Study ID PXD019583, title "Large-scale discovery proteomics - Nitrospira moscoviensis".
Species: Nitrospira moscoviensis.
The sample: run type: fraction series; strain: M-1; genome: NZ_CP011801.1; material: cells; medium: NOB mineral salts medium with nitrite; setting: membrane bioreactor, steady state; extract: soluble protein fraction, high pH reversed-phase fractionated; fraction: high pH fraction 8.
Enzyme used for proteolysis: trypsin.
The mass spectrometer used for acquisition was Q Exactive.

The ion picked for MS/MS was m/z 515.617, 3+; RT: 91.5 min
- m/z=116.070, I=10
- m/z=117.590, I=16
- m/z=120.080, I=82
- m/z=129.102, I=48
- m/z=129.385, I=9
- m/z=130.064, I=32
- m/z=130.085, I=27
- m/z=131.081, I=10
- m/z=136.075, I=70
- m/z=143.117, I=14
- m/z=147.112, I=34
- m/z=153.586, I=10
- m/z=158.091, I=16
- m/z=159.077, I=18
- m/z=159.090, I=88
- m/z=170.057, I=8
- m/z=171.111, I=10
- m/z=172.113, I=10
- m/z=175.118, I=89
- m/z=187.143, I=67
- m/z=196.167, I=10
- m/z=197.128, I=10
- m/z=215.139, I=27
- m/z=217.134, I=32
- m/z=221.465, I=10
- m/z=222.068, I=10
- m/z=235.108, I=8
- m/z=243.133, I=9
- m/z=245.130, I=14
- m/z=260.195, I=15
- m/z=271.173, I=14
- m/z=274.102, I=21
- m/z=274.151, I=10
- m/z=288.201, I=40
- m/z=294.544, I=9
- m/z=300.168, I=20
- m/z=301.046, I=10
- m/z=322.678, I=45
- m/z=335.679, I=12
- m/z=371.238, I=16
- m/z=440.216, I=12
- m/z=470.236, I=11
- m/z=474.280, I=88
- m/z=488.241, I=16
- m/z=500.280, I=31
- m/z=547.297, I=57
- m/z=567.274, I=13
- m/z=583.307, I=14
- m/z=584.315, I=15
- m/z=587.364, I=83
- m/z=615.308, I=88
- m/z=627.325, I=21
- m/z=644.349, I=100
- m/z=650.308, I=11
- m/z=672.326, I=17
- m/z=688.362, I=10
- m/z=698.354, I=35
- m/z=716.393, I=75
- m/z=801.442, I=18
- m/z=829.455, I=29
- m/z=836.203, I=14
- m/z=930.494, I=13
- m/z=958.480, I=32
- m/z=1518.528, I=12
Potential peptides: {"RTLEDTLEIWLR": "99%"}
Modified residues: none; Formula: C69H113N19O21; Matched intensity: 45%; Backbone bonds with an ion: 8 of 11; From protein: Valine--tRNA ligase (valS, A0A0K2GDE5); Position in protein: 700-711; Species: Nitrospira moscoviensis; Precursor neutral mass: 1543.829 Da
Assigned peaks: 644.349 [y10^2] | 175.118 [y1] | 615.308 [b5] | 159.090 [immonium W] | 474.280 [y3] | 587.364 [y4] | 187.143 [internal TL-28] | 288.201 [y2] | 958.480 [b8] | 500.280 [b4] | 215.139 [internal TL] | 300.168 [internal IW] | 371.238 [b3] | 158.091 [y1-17] | 271.173 [y2-17] | 197.128 [internal TL-18] | 243.133 [internal LE]